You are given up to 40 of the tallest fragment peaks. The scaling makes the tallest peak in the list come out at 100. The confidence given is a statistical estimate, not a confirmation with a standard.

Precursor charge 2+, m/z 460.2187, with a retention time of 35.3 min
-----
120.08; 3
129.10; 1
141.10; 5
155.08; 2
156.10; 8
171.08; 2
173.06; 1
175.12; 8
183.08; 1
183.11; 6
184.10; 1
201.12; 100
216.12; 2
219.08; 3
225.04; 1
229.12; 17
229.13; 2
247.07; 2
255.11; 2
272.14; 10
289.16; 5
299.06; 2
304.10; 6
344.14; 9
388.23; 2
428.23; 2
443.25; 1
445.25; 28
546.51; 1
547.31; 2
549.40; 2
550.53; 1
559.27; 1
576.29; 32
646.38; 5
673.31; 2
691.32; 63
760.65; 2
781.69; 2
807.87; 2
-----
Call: DIDMGVNR
Probability correct: 0.99
Competing matches: -
Chemical formula: C36H62N12O14S; Theoretical neutral mass: 918.4229 Da; Precursor error: -0.1 ppm; Explained intensity: 83%; Backbone bonds with an ion: 6 of 7; From protein: S-adenosylmethionine synthase (metK, A0A2K8UGG9); Observed mass: 918.423 Da
Matched peaks: 175.12 = y1, 289.16 = y2, 388.23 = y3, 445.25 = y4, 576.29 = y5, 691.32 = y6, 229.12 = b2, 344.14 = b3, 272.14 = y2-17, 428.23 = y4-17, 559.27 = y5-17, 673.31 = y6-18, 201.12 = a2, 219.08 = internal DM-28, 247.07 = internal DM, 304.10 = internal DMG

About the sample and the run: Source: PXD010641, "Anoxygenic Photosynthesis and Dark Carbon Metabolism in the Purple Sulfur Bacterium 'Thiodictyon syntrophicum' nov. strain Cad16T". The sample was obtained from Candidatus Thiodictyon syntrophicum str. Cad16. The protease here was trypsin. The fragmentation method was HCD, and the measurements were made on Q Exactive.